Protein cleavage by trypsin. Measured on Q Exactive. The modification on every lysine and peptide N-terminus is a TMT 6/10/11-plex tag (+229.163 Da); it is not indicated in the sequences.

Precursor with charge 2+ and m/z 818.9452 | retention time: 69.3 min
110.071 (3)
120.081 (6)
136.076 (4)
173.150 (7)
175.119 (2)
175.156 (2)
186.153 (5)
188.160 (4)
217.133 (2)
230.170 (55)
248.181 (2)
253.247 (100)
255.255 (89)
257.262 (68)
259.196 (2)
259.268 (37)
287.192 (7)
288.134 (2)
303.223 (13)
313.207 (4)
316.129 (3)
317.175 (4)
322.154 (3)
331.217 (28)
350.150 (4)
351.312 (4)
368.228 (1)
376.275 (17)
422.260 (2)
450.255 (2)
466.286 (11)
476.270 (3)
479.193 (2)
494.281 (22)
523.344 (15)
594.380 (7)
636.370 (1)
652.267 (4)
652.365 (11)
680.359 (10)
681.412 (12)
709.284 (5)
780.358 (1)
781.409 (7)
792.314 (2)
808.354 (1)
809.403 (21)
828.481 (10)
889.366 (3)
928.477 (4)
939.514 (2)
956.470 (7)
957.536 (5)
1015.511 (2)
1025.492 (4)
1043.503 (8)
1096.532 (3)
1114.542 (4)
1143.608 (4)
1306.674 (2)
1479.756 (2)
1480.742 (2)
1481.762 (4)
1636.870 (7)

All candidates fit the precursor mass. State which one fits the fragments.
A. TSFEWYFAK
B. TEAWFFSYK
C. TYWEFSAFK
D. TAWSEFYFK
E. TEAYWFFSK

Answer: C (TYWEFSAFK).

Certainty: firm, 99%
Explained peaks:
  376.275 y1
  523.344 y2
  594.380 y3
  681.412 y4
  828.481 y5
  1143.608 y7
  1306.674 y8
  331.217 b1
  494.281 b2
  680.359 b3
  809.403 b4
  956.470 b5
  1043.503 b6
  1114.542 b7
  939.514 y6-H2O
  476.270 b2-H2O
  1025.492 b6-H2O
  1096.532 b7-H2O
  303.223 a1
  466.286 a2
  652.365 a3
  781.409 a4
  928.477 a5
  1015.511 a6
  1636.870 parent
  479.193 int(YWE)
  120.081 immonium F
  136.076 immonium Y
  230.170 cleaved tag